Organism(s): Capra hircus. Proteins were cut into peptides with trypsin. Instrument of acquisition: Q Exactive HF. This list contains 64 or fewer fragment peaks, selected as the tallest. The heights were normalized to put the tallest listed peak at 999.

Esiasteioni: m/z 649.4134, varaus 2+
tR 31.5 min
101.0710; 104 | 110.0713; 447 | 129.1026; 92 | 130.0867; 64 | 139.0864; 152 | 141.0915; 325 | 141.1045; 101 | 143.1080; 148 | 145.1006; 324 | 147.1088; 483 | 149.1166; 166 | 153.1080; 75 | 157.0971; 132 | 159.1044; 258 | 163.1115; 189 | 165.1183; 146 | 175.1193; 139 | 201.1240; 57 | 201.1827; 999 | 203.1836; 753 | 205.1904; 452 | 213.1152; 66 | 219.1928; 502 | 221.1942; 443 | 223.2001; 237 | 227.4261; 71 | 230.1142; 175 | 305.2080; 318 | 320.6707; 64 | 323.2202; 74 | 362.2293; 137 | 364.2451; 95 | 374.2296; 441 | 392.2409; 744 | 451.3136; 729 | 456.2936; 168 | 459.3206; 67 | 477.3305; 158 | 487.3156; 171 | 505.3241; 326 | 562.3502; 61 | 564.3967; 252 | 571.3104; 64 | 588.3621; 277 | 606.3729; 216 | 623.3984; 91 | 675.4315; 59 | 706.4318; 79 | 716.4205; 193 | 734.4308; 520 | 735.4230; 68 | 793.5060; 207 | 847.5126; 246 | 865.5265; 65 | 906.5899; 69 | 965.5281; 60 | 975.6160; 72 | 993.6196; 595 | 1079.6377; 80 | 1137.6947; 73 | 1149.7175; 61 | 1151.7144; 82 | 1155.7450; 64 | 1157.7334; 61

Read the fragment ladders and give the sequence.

The precursor has m/z 649.4134 and charge 2+, which gives a neutral mass of 1296.812 Da.

y fragments, read from the C-terminus, starting with one water and one proton (19.018):
y1 451.3136: +432.2958 = K(+304.21)
y2 564.3967: +113.0831 = L/I
y 793.5060: +229.1093 = a gap (could be Q + T, in either order)
y 906.5899: +113.0839 = L/I
Gap between the last y ion and the whole peptide (MH+): 391.23 = S with the terminal +304.21

b series | from N-terminus | start H+ (1.007):
b1 392.2409: +391.2336 = S with the terminal +304.21
b2 505.3241: +113.0832 = L/I
b3 562.3502: +57.0261 = G
b5 734.4308: +172.0806 = a gap (could be A + T, in either order)
b6 847.5126: +113.0818 = L/I
What remains between the final b ion and the whole peptide (MH+, less water)? 432.30 = K(+304.21)

The steps fix [iTRAQ8plex]-SLG[gap 172.0806]LK[iTRAQ8plex], where a mass stands for residues that they leave open. Leu and Ile weigh the same, so both are written L.

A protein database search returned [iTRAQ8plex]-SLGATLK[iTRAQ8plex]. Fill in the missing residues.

AT accounts for the 172.0806 gap (calc. 172.085).
Whole peptide: calculated 1296.823 Da, measured 1296.812.

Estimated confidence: 95%
Peaks accounted for:
* 392.2409 = b1
* 451.3136 = y1
* 734.4308 = b5
* 505.3241 = b2
* 305.2080 = whole tag
* 564.3967 = y2
* 847.5126 = b6
* 793.5060 = y5
* 716.4205 = b5-H2O
* 230.1142 = internal-GAT
* 487.3156 = b2-H2O
* 477.3305 = a2
* 364.2451 = a1
* 706.4318 = a5
* 906.5899 = y6
* 562.3502 = b3